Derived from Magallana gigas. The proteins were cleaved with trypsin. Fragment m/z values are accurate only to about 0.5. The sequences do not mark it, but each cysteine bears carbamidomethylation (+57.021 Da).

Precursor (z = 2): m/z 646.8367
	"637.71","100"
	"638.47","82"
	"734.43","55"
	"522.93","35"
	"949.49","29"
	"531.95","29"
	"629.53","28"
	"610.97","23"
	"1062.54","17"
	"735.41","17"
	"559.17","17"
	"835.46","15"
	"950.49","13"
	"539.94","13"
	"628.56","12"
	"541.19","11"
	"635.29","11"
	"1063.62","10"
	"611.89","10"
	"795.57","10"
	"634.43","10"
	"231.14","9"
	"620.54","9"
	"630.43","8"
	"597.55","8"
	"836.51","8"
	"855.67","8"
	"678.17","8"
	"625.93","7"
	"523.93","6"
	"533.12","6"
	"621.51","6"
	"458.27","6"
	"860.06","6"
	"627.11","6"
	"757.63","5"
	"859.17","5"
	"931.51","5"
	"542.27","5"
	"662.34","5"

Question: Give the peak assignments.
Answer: 231.14 = b2, 458.27 = b4, 522.93 = y9-H2O++, 531.95 = y9++, 559.17 = b5, 597.55 = y10++, 637.71 = precursor-H2O++, 734.43 = y6, 735.41 = y6 isotope, 835.46 = y7, 836.51 = y7 isotope, 949.49 = y8, 950.49 = y8 isotope, 1062.54 = y9, 1063.62 = y9 isotope

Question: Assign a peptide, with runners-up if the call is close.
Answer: VMINTPEYVAR (0.99)

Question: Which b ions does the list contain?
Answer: b2, b4 and b5.

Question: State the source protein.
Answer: CYRIA/CYRIB Rac1 binding domain-containing protein (A0A8W8L7E3), residues 304 to 314; number of other genes with the same peptide: 3.